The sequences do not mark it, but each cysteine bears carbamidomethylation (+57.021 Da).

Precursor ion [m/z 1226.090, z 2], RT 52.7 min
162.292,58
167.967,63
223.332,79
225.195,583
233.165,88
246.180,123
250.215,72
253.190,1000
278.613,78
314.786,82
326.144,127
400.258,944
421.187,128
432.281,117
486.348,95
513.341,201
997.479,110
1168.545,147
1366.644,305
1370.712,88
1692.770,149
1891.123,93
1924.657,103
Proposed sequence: [Delta:H(2)C(2)]-IIFLCSPNNPTGNSFSDESVVK
Estimated confidence: 0.40
Neutral mass: 2450.165 Da
Fragment ions: 246.180 -> y2 +VK, 432.281 -> y4 +SV, 997.479 -> y9, 1168.545 -> y11 +GN, 1366.644 -> y13 +PT, 253.190 -> b2 +[Delta:H(2)C(2)]-II, 400.258 -> b3 +F, 513.341 -> b4 +L, 225.195 -> a2, 326.144 -> internal PNN, 421.187 -> internal FLC

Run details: The sample was prepared from Flavobacterium johnsoniae UW101. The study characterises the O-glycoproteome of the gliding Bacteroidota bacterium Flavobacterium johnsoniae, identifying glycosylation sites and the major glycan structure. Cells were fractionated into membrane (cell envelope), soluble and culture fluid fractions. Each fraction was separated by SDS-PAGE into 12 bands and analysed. Sample details: strain: UW101; material: soluble fraction; extract: SDS-PAGE gel bands, trypsin digest. The proteins had been digested by trypsin. Spectra from Orbitrap Fusion Lumos.